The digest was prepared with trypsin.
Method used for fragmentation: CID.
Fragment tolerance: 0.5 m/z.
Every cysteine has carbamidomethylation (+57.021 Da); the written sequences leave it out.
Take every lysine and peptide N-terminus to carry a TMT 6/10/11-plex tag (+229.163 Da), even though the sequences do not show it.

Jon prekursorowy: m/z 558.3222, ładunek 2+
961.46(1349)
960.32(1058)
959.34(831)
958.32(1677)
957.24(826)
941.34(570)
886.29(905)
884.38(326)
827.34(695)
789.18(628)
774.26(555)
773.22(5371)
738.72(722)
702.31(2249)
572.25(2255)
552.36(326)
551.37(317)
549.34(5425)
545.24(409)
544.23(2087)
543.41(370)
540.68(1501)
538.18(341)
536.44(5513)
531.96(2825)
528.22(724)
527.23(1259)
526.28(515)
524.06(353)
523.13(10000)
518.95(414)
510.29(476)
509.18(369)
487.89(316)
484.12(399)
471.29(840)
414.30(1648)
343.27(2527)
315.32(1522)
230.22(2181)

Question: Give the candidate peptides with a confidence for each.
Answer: {"IAGTPGTGGR": "99%"}

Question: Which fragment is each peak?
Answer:
ion	m/z
a(1)	315.32
b(1)	343.27
b(2)	414.30
b(3)	471.29
y(6)-H2O	526.28
y(6)-NH3	527.23
y(6)	544.23
y(6) M+1	545.24
parent-H2O²⁺	549.34
b(4)	572.25
y(8)	702.31
y(9)	773.22
y(9) M+1	774.26
b(7)	827.34
b(8)	884.38
b(9)	941.34

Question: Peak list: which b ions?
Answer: b1, b2, b3, b4, b7, b8 and b9.

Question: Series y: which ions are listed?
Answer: y6, y8 and y9.

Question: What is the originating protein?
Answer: Transcription initiation factor TFIID subunit 12 (Taf12, Q8VE65), residues 40 to 49.

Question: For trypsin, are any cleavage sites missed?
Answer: Zero.